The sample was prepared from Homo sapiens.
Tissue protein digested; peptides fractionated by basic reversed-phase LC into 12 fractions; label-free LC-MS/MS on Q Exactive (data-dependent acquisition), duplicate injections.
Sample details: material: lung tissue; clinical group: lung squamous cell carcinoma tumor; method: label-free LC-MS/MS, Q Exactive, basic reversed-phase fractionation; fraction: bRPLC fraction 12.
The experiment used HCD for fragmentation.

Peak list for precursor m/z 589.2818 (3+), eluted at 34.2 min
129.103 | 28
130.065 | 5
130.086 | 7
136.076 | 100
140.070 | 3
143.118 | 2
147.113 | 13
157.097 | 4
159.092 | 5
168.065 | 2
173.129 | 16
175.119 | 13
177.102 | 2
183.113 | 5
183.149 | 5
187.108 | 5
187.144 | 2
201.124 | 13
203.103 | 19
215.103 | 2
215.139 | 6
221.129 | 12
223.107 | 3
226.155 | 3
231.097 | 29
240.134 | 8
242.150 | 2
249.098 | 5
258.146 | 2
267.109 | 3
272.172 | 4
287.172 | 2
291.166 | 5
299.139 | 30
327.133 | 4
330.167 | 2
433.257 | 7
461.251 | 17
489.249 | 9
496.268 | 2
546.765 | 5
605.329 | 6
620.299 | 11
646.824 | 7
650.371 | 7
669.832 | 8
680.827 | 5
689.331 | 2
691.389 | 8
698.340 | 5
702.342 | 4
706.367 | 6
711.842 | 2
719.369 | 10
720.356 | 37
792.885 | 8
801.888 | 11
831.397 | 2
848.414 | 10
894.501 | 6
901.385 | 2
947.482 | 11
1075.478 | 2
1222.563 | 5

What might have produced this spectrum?
YYTVFDRDNNRVGF
Posterior probability: 99%
Lower-ranked matches: none in contention

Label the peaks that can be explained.
129.103 (int. VG-CO), 136.076 (immonium Y), 157.097 (int. VG), 173.129 (int. TV-CO), 183.113 (int. TV-H2O), 201.124 (int. TV), 223.107 (y2), 299.139 (a2), 327.133 (b2), 461.251 (y4-NH3), 489.249 (y8^2), 546.765 (y9^2), 620.299 (y10^2), 669.832 (y11^2), 689.331 (y6-NH3), 706.367 (y6), 711.842 (y12-NH3^2), 720.356 (y12^2), 792.885 (y13-H2O^2), 801.888 (y13^2), 1075.478 (y9-NH3), 1222.563 (y10-NH3)

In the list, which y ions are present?
y2, y6, y8, y9, y10, y11, y12 and y13.